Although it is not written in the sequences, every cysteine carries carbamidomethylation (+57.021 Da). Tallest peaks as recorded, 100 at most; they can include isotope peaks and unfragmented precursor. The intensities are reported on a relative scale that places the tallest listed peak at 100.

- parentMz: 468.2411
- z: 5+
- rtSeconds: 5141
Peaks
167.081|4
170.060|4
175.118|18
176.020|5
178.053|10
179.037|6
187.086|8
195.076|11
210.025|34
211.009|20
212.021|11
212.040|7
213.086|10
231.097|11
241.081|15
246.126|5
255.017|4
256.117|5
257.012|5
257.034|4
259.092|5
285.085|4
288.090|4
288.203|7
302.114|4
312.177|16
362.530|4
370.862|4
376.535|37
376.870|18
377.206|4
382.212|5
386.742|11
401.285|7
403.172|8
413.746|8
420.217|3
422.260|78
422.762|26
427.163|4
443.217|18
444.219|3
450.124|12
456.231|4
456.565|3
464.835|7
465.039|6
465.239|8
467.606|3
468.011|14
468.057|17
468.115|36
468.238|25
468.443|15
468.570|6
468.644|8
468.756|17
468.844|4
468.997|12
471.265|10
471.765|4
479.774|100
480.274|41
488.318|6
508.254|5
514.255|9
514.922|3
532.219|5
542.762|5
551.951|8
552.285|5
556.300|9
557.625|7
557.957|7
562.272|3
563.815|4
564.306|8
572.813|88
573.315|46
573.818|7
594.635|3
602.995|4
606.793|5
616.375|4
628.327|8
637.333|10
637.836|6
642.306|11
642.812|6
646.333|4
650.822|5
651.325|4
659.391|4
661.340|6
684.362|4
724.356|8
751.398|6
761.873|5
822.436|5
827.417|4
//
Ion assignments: 175.118 -> y1 +R, 312.177 -> y2 +H, 443.217 -> y3 +M, 556.300 -> y4 +L, 684.362 -> y5 +Q, 403.172 -> b3 +RMD, 532.219 -> b4 +E, 542.762 -> b9²⁺, 606.793 -> b10²⁺ +Q, 642.306 -> b11²⁺ +A, 514.255 -> b13³⁺ +KE, 827.417 -> b14²⁺ +I, 551.951 -> b14³⁺, 594.635 -> b15³⁺ +Q, 761.873 -> b13-H2O²⁺, 464.835 -> precursor-NH3⁵⁺, 444.219 -> y3 iso1, 465.039 -> precursor-NH3⁵⁺ iso1, 465.239 -> precursor-NH3⁵⁺ iso2, 552.285 -> b14³⁺ iso1, 642.812 -> b11²⁺ iso1
Call: RMDEPVRAEQAKEIQLMHR, 90%
Modified residues: none; Precursor error: -6.4 ppm; Explained intensity: 14%; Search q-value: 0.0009; Protein: LLGL scribble cell polarity complex component 2 (LLGL2, Q6P1M3); Residues: 755-773; Order not fixed by the main ion series: R1-D3, P5-E9, K12-E13

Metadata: The study covers Homo sapiens and Mus musculus. The protein sample was treated with trypsin for digestion. Note that the instrument was Q Exactive.